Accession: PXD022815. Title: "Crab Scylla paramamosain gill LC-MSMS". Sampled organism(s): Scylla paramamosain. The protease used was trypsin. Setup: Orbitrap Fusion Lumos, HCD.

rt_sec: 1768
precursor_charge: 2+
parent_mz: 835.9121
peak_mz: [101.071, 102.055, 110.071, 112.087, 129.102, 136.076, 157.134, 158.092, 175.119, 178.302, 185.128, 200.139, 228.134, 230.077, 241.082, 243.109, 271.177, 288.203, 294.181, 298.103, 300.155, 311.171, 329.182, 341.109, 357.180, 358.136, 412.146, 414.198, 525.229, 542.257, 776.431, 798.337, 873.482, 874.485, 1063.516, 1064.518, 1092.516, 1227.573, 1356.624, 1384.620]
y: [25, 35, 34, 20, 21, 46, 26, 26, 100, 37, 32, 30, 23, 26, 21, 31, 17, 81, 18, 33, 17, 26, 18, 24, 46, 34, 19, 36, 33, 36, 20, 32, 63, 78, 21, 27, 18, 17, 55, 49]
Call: [Gln->pyro-Glu]-QGEESGARPPVYELR - 90%
Monoisotopic mass: 1669.8060 Da
Share of listed intensity explained: 38%
Bond coverage: 5 of 14
Protein: NIPSNAP domain-containing protein (O3P69_004541, A0AAW0UCF5)
Order taken from the database: Q1-E3, E4-R8, P10-E13
Ion assignments:
immonium Q: 101.071
immonium E: 102.055
immonium R-NH3: 112.087
immonium Y: 136.076
y1-NH3: 158.092
y1: 175.119
y2-NH3: 271.177
y2: 288.203
int(PPV): 294.181
b3: 298.103
y6: 776.431
b8: 798.337
y7: 873.482